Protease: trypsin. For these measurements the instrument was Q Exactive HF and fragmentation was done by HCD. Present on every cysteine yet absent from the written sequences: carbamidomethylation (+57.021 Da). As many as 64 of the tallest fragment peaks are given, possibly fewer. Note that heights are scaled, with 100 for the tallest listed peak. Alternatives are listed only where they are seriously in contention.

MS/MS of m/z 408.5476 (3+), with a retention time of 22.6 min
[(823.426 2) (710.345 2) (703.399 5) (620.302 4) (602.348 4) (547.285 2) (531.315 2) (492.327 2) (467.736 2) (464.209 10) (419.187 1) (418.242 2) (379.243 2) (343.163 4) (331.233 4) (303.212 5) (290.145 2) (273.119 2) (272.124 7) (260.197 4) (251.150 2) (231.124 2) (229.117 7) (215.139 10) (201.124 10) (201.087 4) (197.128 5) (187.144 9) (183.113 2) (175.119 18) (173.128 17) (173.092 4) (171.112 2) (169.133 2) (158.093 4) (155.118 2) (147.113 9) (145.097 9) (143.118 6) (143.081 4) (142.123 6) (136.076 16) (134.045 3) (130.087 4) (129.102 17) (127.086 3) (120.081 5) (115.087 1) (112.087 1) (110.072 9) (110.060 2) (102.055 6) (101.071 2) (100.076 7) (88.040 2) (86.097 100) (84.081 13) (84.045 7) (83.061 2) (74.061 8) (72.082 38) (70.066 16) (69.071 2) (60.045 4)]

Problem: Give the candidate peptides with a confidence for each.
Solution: ATVELYEDRK (confident, 99%)

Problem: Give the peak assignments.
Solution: 72.082 is immonium V, 74.061 is y1++, 84.045 is immonium E-H2O, 84.081 is immonium K-NH3, 86.097 is immonium L/I, 88.040 is immonium D, 102.055 is immonium E, 112.087 is immonium R-NH3, 129.102 is y1-H2O+, 130.087 is y1-NH3+, 136.076 is immonium Y, 145.097 is a2+, 147.113 is y1+, 173.092 is b2+, 173.128 is int(TV-CO), 183.113 is int(TV-H2O), 201.124 is int(TV), 229.117 is int(VE), 303.212 is y2+, 418.242 is y3+, 467.736 is y7-H2O++, 547.285 is y4+, 710.345 is y5+, 823.426 is y6+

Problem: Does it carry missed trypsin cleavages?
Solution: 1, after R9.

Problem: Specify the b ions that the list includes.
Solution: b2.

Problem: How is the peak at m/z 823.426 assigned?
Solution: m/z 823.426 represents y6+, namely the last 6 residues (LYEDRK), charge 1+.